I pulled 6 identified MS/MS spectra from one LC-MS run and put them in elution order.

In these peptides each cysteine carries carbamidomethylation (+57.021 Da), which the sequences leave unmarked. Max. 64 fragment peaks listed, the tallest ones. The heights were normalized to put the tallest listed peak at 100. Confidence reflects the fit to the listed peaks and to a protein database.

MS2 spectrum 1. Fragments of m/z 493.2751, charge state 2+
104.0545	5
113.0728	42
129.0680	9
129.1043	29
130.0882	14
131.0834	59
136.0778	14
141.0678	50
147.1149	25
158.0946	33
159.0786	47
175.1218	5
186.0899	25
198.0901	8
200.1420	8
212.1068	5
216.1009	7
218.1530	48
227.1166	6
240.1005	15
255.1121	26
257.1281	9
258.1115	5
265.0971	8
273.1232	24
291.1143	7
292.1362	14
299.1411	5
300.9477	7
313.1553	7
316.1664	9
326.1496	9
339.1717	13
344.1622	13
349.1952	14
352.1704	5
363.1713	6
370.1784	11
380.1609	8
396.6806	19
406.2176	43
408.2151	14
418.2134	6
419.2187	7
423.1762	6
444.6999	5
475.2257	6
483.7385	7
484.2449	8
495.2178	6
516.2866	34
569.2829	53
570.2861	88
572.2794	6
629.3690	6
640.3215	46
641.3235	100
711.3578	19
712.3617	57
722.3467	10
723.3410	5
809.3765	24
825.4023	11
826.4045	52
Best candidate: EQVIPANSK
Chance of being right: 90%
Next best: none
Mods: none
Cleavages seen: 4 of 8
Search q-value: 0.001
Interpreted peaks:
104.0545	5	none
113.0728	42	none
129.0680	9	none
129.1043	29	y1-H2O
130.0882	14	y1-NH3
131.0834	59	none
136.0778	14	none
141.0678	50	none
147.1149	25	y1
158.0946	33	none
159.0786	47	none
175.1218	5	none
186.0899	25	none
198.0901	8	none
200.1420	8	none
212.1068	5	none
216.1009	7	none
218.1530	48	none
227.1166	6	none
240.1005	15	b2-H2O
255.1121	26	none
257.1281	9	none
258.1115	5	b2
265.0971	8	none
273.1232	24	none
291.1143	7	none
292.1362	14	none
299.1411	5	none
300.9477	7	none
313.1553	7	none
316.1664	9	none
326.1496	9	none
339.1717	13	b3-H2O
344.1622	13	none
349.1952	14	none
352.1704	5	none
363.1713	6	none
370.1784	11	none
380.1609	8	none
396.6806	19	none
406.2176	43	none
408.2151	14	none
418.2134	6	none
419.2187	7	none
423.1762	6	none
444.6999	5	none
475.2257	6	none
483.7385	7	none
484.2449	8	none
495.2178	6	none
516.2866	34	y5
569.2829	53	none
570.2861	88	none
572.2794	6	none
629.3690	6	y6
640.3215	46	none
641.3235	100	none
711.3578	19	none
712.3617	57	none
722.3467	10	none
723.3410	5	none
809.3765	24	none
825.4023	11	none
826.4045	52	none
Further peaks fit a co-eluting peptide: GTNAAYGMAK, 2+, precursor 492.24. Ions: b2 159.08, y2 218.15, b3 273.12, b4 344.16, y3 349.20, y4 406.22, y5 569.28, y6 640.32, y7 711.36, y8 825.40

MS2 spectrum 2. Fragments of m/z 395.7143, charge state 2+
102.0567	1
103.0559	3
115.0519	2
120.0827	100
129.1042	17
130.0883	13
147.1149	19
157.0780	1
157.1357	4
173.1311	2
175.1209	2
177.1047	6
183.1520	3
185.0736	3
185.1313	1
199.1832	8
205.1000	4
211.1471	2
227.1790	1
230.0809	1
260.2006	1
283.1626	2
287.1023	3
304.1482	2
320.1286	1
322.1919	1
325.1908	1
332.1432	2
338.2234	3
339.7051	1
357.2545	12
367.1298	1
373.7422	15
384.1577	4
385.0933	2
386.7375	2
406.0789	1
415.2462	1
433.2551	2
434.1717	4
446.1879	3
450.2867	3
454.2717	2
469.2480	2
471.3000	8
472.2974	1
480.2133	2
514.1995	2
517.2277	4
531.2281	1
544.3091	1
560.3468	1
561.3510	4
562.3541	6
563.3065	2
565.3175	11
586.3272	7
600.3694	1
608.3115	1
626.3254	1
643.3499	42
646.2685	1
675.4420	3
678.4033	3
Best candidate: FGDNPIK
Chance of being right: 99%
Next best: none
Mods: none
Cleavages seen: 6 of 6
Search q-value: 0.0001
Interpreted peaks:
102.0567	1	none
103.0559	3	none
115.0519	2	none
120.0827	100	imm(F)
129.1042	17	y1-H2O
130.0883	13	y1-NH3
147.1149	19	y1
157.0780	1	none
157.1357	4	none
173.1311	2	none
175.1209	2	none
177.1047	6	a2
183.1520	3	internal-PI-CO
185.0736	3	none
185.1313	1	none
199.1832	8	none
205.1000	4	b2
211.1471	2	internal-PI
227.1790	1	none
230.0809	1	internal-DN
260.2006	1	y2
283.1626	2	none
287.1023	3	internal-GDN
304.1482	2	none
320.1286	1	b3
322.1919	1	none
325.1908	1	internal-NPI
332.1432	2	none
338.2234	3	none
339.7051	1	none
357.2545	12	y3
367.1298	1	none
373.7422	15	none
384.1577	4	internal-GDNP
385.0933	2	none
386.7375	2	none
406.0789	1	none
415.2462	1	none
433.2551	2	none
434.1717	4	b4
446.1879	3	none
450.2867	3	none
454.2717	2	y4-NH3
469.2480	2	none
471.3000	8	y4
472.2974	1	none
480.2133	2	none
514.1995	2	b5-NH3
517.2277	4	none
531.2281	1	b5
544.3091	1	none
560.3468	1	none
561.3510	4	none
562.3541	6	none
563.3065	2	none
565.3175	11	none
586.3272	7	y5
600.3694	1	none
608.3115	1	none
626.3254	1	y6-NH3
643.3499	42	y6
646.2685	1	none
675.4420	3	none
678.4033	3	none

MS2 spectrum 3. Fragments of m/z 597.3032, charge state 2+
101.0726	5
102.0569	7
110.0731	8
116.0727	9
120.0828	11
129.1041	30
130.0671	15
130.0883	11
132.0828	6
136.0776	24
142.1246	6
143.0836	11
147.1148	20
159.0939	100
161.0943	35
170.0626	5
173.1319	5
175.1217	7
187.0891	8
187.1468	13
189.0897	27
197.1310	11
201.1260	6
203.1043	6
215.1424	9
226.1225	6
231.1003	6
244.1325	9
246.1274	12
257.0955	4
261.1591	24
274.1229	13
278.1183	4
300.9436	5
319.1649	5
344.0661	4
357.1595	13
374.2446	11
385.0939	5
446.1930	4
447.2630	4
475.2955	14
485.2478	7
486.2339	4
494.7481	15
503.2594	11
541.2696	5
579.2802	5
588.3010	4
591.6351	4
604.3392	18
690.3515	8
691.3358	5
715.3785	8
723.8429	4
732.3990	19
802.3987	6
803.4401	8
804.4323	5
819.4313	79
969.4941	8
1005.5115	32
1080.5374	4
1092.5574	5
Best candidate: TSWSQETLNK
Chance of being right: 99%
Next best: none
Mods: none
Cleavages seen: 8 of 9
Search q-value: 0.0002
Interpreted peaks:
101.0726	5	imm(Q)
102.0569	7	imm(E)
110.0731	8	none
116.0727	9	none
120.0828	11	none
129.1041	30	y1-H2O
130.0671	15	none
130.0883	11	y1-NH3
132.0828	6	none
136.0776	24	none
142.1246	6	none
143.0836	11	none
147.1148	20	y1
159.0939	100	imm(W)
161.0943	35	a2
170.0626	5	none
173.1319	5	none
175.1217	7	none
187.0891	8	none
187.1468	13	none
189.0897	27	b2
197.1310	11	none
201.1260	6	none
203.1043	6	internal-ET-CO
215.1424	9	none
226.1225	6	none
231.1003	6	internal-ET
244.1325	9	y2-NH3
246.1274	12	internal-SW-CO
257.0955	4	none
261.1591	24	y2
274.1229	13	internal-SW
278.1183	4	none
300.9436	5	none
319.1649	5	none
344.0661	4	none
357.1595	13	b3-H2O
374.2446	11	y3
385.0939	5	none
446.1930	4	internal-SQET
447.2630	4	none
475.2955	14	y4
485.2478	7	none
486.2339	4	none
494.7481	15	y8-NH3++
503.2594	11	y8++
541.2696	5	none
579.2802	5	none
588.3010	4	precursor-H2O++
591.6351	4	none
604.3392	18	y5
690.3515	8	none
691.3358	5	none
715.3785	8	y6-NH3
723.8429	4	none
732.3990	19	y6
802.3987	6	y7-NH3
803.4401	8	none
804.4323	5	none
819.4313	79	y7
969.4941	8	none
1005.5115	32	y8
1080.5374	4	none
1092.5574	5	none
Further peaks fit a co-eluting peptide: ITESDYNYINEKGDK, 3+, precursor 596.96. Ions: b2 215.14, y3 319.16, y4 447.26, y6 690.35, y7 803.44

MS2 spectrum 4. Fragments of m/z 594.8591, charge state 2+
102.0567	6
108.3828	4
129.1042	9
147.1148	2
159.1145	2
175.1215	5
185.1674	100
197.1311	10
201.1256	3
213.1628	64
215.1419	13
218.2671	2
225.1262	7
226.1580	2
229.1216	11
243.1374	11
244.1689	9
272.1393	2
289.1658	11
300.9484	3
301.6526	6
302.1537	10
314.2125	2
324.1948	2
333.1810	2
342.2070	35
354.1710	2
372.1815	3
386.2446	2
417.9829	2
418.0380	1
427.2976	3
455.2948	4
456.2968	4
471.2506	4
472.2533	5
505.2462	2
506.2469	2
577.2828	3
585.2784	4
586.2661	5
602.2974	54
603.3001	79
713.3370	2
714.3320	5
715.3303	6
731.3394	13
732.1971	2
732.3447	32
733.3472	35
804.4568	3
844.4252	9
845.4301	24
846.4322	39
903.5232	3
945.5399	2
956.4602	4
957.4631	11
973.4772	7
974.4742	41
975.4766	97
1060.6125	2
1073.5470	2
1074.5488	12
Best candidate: KPTIYQTIPK
Chance of being right: 85%
Next best: anything else, probability 15%
Mods: none
Cleavages seen: 4 of 9
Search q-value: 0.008
Interpreted peaks:
102.0567	6	none
108.3828	4	none
129.1042	9	y1-H2O
147.1148	2	y1
159.1145	2	none
175.1215	5	none
185.1674	100	none
197.1311	10	none
201.1256	3	none
213.1628	64	none
215.1419	13	none
218.2671	2	none
225.1262	7	none
226.1580	2	b2
229.1216	11	none
243.1374	11	none
244.1689	9	y2
272.1393	2	none
289.1658	11	none
300.9484	3	none
301.6526	6	none
302.1537	10	none
314.2125	2	none
324.1948	2	none
333.1810	2	none
342.2070	35	none
354.1710	2	none
372.1815	3	none
386.2446	2	none
417.9829	2	none
418.0380	1	none
427.2976	3	none
455.2948	4	none
456.2968	4	none
471.2506	4	none
472.2533	5	none
505.2462	2	none
506.2469	2	none
577.2828	3	none
585.2784	4	none
586.2661	5	none
602.2974	54	none
603.3001	79	none
713.3370	2	none
714.3320	5	none
715.3303	6	none
731.3394	13	none
732.1971	2	none
732.3447	32	none
733.3472	35	none
804.4568	3	none
844.4252	9	none
845.4301	24	none
846.4322	39	none
903.5232	3	none
945.5399	2	none
956.4602	4	none
957.4631	11	none
973.4772	7	none
974.4742	41	none
975.4766	97	none
1060.6125	2	y9
1073.5470	2	none
1074.5488	12	none
Further peaks fit a co-eluting peptide: IVEIEPSENR, 2+, precursor 593.32. Ions: y1 175.12, b2 213.16, y2 289.17, b3 342.21, b4 455.29, y4 505.25, y5 602.30, y6 731.34, y7 844.43, y8 973.48

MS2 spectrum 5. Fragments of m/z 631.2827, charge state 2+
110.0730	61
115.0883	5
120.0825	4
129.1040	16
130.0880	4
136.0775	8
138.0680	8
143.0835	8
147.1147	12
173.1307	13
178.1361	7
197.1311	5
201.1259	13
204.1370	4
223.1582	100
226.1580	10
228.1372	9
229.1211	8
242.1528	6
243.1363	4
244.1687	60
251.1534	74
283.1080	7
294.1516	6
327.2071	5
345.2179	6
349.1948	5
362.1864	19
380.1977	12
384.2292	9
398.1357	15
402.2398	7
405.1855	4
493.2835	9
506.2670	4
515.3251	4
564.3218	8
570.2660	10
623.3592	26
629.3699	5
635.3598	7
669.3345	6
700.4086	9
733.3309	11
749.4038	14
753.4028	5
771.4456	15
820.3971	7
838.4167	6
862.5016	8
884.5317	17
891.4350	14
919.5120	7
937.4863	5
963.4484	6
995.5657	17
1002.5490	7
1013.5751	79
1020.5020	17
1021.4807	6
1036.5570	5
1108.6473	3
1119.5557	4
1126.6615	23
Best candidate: EGNDLYFEM(+15.99)K
Chance of being right: 90%
Next best: none
Mods: oxidation on M9
Cleavages seen: 4 of 9
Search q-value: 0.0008
Interpreted peaks:
110.0730	61	none
115.0883	5	none
120.0825	4	imm(F)
129.1040	16	y1-H2O
130.0880	4	y1-NH3
136.0775	8	imm(Y)
138.0680	8	none
143.0835	8	none
147.1147	12	y1
173.1307	13	none
178.1361	7	none
197.1311	5	none
201.1259	13	none
204.1370	4	none
223.1582	100	none
226.1580	10	none
228.1372	9	none
229.1211	8	none
242.1528	6	none
243.1363	4	none
244.1687	60	none
251.1534	74	none
283.1080	7	b3-H2O
294.1516	6	y2
327.2071	5	none
345.2179	6	none
349.1948	5	none
362.1864	19	none
380.1977	12	none
384.2292	9	none
398.1357	15	b4-H2O
402.2398	7	none
405.1855	4	y3-H2O
493.2835	9	none
506.2670	4	none
515.3251	4	none
564.3218	8	none
570.2660	10	y4
623.3592	26	none
629.3699	5	none
635.3598	7	none
669.3345	6	none
700.4086	9	none
733.3309	11	y5
749.4038	14	none
753.4028	5	none
771.4456	15	none
820.3971	7	none
838.4167	6	none
862.5016	8	none
884.5317	17	none
891.4350	14	none
919.5120	7	none
937.4863	5	none
963.4484	6	none
995.5657	17	none
1002.5490	7	none
1013.5751	79	none
1020.5020	17	none
1021.4807	6	none
1036.5570	5	none
1108.6473	3	none
1119.5557	4	none
1126.6615	23	none

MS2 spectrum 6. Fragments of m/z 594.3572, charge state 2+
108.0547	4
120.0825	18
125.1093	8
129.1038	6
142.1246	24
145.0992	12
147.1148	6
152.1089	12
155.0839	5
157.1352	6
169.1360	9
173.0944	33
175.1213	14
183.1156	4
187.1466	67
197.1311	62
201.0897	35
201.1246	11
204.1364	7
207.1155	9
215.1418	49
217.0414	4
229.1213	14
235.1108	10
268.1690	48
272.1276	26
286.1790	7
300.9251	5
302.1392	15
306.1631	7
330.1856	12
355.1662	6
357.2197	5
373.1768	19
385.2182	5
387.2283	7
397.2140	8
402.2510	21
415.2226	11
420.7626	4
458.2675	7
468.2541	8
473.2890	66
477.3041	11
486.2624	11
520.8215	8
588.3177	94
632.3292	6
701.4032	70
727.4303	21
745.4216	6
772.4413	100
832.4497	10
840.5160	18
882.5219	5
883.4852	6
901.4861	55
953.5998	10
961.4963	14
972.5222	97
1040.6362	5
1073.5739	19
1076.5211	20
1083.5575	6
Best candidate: FSLIGRPNVGK
Chance of being right: 85%
Next best: anything else, probability 15%
Mods: none
Cleavages seen: 6 of 10
Interpreted peaks:
108.0547	4	none
120.0825	18	imm(F)
125.1093	8	none
129.1038	6	y1-H2O
142.1246	24	none
145.0992	12	none
147.1148	6	y1
152.1089	12	none
155.0839	5	none
157.1352	6	none
169.1360	9	none
173.0944	33	none
175.1213	14	none
183.1156	4	none
187.1466	67	none
197.1311	62	none
201.0897	35	none
201.1246	11	none
204.1364	7	y2
207.1155	9	a2
215.1418	49	none
217.0414	4	none
229.1213	14	none
235.1108	10	b2
268.1690	48	none
272.1276	26	none
286.1790	7	y3-NH3
300.9251	5	none
302.1392	15	none
306.1631	7	none
330.1856	12	b3-H2O
355.1662	6	none
357.2197	5	none
373.1768	19	none
385.2182	5	none
387.2283	7	none
397.2140	8	none
402.2510	21	none
415.2226	11	none
420.7626	4	y8++
458.2675	7	none
468.2541	8	none
473.2890	66	none
477.3041	11	y9++
486.2624	11	none
520.8215	8	y10++
588.3177	94	none
632.3292	6	none
701.4032	70	none
727.4303	21	y7
745.4216	6	none
772.4413	100	none
832.4497	10	none
840.5160	18	y8
882.5219	5	none
883.4852	6	none
901.4861	55	none
953.5998	10	y9
961.4963	14	none
972.5222	97	none
1040.6362	5	y10
1073.5739	19	none
1076.5211	20	none
1083.5575	6	none
Further peaks fit a co-eluting peptide: LTAEAIDAGGIR, 2+, precursor 593.83. Ions: y1 175.12, b2 215.14, y4 402.25, b4 415.22, y5 473.29, b5 486.26, y6 588.32, y7 701.40, y8 772.44, y9 901.49, y10 972.52, y11 1073.57

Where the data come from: Experimental condition: material: bacterial cells; medium: meat simulation medium; time: exponential growth phase. Cleavage enzyme: trypsin. The instrument in this experiment was Q Exactive HF-X; ions were fragmented by HCD.